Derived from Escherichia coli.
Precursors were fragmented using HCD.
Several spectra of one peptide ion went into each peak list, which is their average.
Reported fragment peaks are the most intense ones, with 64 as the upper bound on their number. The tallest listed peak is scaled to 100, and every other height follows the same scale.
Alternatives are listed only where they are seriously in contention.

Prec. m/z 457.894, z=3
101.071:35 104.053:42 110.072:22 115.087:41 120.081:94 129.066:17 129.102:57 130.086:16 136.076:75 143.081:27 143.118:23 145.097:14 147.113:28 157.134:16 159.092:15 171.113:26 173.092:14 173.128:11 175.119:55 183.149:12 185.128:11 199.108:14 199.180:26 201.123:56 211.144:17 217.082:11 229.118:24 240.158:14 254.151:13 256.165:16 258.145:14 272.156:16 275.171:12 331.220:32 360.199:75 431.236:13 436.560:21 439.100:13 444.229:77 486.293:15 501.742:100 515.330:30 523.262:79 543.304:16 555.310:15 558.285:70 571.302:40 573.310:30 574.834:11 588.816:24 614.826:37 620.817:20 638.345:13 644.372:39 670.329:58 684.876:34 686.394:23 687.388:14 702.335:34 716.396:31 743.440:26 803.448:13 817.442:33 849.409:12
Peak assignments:
  101.071 imm. Q
  104.053 imm. M
  120.081 imm. F
  136.076 imm. Y
  175.119 y1
  360.199 y3
  436.560 parent-64^3
  523.262 y4
  555.310 b5
  588.816 y10-64^2
  620.817 y10^2
  638.345 b6-64
  670.329 y5
  702.335 b6
  849.409 b7
Peptide candidates:
1. MGRPLM(+15.99)FYGQR 75%
2. M(+15.99)GRPLMFYGQR 25%
Source protein: Hydrogenase-1 small chain (hyaA, P69739)